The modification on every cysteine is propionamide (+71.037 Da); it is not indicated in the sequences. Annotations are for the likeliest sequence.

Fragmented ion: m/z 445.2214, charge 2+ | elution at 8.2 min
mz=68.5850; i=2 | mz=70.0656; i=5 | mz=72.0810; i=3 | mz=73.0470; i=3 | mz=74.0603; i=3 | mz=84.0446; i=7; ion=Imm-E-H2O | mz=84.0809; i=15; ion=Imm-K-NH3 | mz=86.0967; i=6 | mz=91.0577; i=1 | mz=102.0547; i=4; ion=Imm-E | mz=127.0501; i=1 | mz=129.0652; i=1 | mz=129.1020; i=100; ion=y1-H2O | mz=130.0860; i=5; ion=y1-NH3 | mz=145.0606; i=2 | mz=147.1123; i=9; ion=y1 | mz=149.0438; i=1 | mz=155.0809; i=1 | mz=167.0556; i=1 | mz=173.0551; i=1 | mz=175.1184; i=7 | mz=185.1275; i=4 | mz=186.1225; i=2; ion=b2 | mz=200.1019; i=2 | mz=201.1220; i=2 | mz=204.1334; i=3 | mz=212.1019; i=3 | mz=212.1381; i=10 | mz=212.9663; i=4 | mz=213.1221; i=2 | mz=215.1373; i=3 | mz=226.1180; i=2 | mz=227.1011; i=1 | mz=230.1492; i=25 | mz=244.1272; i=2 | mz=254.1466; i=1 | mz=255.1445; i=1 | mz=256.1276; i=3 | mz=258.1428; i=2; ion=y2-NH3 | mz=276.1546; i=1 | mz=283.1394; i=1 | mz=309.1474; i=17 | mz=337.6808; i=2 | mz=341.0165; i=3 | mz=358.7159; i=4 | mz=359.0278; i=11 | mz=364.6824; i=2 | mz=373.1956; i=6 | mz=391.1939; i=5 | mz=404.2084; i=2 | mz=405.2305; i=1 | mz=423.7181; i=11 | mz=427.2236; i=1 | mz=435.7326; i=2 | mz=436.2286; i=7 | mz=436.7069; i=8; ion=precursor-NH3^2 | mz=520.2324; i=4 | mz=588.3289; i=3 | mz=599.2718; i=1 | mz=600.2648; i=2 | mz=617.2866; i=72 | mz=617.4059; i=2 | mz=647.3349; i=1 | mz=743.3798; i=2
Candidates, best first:
1) KGEGEGGQK (possible, 50%)
2) QAEREEK (unlikely, 5%)
3) something else (possible, 45%)

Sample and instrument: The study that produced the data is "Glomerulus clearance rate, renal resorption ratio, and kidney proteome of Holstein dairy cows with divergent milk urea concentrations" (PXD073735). This sample is of Bos taurus origin. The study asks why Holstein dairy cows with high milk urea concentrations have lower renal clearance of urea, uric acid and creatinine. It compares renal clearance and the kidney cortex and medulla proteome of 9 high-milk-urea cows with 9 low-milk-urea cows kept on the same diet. Sample conditions: strain: German Holstein; material: kidney cortex and medulla; medium: total mixed ration, 15% crude protein. Digestion protease: trypsin. The measurements were made on Q Exactive HF.